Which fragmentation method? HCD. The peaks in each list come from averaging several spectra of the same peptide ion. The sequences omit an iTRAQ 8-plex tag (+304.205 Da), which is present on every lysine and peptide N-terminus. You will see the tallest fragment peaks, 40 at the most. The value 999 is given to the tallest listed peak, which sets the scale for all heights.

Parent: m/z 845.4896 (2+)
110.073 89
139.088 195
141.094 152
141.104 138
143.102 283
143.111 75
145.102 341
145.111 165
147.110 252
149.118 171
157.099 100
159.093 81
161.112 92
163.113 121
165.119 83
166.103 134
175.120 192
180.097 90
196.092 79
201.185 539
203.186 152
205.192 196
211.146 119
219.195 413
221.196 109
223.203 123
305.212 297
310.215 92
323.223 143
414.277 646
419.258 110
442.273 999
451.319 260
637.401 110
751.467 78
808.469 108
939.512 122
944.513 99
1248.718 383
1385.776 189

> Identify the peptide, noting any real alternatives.
  HPLVMGNWK (almost certain)

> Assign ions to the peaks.
110.07 (Imm-H) | 159.09 (Imm-W) | 305.21 (whole tag) | 310.22 (int(PLV)) | 414.28 (a1) | 442.27 (b1) | 451.32 (y1) | 637.40 (y2) | 751.47 (b4) | 808.47 (y4) | 939.51 (b6) | 1248.72 (y8)

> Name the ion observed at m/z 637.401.
The ion y2 accounts for m/z 637.401: the last 2 residues (WK), charge 1+.

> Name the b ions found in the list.
b1, b4 and b6.

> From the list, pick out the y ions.
y1, y2, y4 and y8.

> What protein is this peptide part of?
Triosephosphate isomerase (tpiA, P0A858), residues 3 to 11.